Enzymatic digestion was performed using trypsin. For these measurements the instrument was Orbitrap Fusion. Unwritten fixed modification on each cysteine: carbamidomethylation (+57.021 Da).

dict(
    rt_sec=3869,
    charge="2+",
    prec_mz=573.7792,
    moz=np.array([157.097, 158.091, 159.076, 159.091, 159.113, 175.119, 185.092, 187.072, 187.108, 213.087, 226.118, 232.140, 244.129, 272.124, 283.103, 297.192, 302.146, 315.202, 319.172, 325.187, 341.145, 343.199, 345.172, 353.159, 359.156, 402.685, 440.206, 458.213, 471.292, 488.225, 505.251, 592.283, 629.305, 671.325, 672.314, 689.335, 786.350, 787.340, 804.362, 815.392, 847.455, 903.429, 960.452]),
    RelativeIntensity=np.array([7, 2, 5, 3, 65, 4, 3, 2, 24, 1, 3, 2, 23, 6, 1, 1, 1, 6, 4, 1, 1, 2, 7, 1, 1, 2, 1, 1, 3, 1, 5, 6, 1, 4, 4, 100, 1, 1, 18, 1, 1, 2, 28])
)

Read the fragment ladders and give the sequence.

The precursor is at m/z 573.7792, its charge is 2+, and its neutral mass is 1145.544 Da.

Series: y; read from: C-terminus; start: water plus a proton (19.018):
y1 175.119: +156.101 = R
y2 232.140: +57.021 = G
y3 319.172: +87.032 = S
y4 505.251: +186.079 = W
y5 592.283: +87.032 = S
y6 689.335: +97.052 = P
y7 804.362: +115.027 = D
y8 903.429: +99.067 = V
y9 960.452: +57.023 = G
From the last y ion up to MH+: 186.10 = a gap consistent with W, or S + V

b ions read from the N-terminal end; the starting point is a proton (1.007):
b2 187.108: +186.101 = a gap consistent with S + V
b3 244.129: +57.021 = G
b4 343.199: +99.070 = V

These steps get as far as [gap 186.101]GVDPSWSGR, leaving the gaps open.

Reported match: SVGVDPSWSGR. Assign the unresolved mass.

SV weighs 186.100, for the gap of 186.101.
The whole peptide comes to 1145.547 Da, against 1145.544 measured.

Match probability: 0.99
Peak assignments: 157.10 is internal-VG, 158.09 is y1-NH3, 159.09 is imm W, 159.11 is a2, 175.12 is y1, 185.09 is internal-PS, 187.11 is b2, 213.09 is internal-DP, 226.12 is b3-H2O, 232.14 is y2, 244.13 is b3, 272.12 is internal-GVD, 302.15 is y3-NH3, 315.20 is a4, 319.17 is y3, 325.19 is b4-H2O, 343.20 is b4, 345.17 is y6++, 402.69 is y7++, 488.23 is y4-NH3, 505.25 is y4, 592.28 is y5, 671.33 is y6-H2O, 672.31 is y6-NH3, 689.34 is y6, 786.35 is y7-H2O, 787.34 is y7-NH3, 804.36 is y7, 903.43 is y8, 960.45 is y9